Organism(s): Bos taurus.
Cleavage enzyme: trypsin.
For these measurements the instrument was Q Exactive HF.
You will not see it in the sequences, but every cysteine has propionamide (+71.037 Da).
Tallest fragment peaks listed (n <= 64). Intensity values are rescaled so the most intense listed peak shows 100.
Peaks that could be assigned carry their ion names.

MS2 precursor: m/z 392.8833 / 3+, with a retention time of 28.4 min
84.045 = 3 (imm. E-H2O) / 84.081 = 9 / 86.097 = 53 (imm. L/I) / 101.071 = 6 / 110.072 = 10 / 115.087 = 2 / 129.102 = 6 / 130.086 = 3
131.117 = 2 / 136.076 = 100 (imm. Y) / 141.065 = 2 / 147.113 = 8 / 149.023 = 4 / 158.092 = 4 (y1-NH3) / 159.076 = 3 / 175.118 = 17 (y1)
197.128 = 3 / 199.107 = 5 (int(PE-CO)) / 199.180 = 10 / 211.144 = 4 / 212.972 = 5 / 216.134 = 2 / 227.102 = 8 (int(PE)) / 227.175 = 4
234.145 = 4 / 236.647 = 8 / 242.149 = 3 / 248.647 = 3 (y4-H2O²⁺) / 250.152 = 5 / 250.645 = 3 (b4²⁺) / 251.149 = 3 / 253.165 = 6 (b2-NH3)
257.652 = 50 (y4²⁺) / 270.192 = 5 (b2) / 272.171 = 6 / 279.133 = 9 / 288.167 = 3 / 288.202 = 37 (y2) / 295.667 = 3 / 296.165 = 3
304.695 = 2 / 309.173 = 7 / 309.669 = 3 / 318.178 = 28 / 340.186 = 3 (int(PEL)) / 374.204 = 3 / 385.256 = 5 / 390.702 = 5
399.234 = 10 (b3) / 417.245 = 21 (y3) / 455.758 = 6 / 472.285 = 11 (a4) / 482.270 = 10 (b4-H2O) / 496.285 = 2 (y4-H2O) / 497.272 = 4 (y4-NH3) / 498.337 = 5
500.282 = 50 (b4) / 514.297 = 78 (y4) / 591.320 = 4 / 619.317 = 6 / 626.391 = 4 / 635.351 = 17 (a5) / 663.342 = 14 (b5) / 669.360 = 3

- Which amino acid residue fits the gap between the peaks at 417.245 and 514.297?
  A difference of 97.052 is observed; it matches proline (P), residue mass 97.053.

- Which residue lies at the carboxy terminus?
  Arginine, symbol R.

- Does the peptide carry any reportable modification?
  Nope.

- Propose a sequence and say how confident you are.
  1. IRETYPELR, 0.99

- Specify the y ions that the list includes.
  y1, y2, y3 and y4.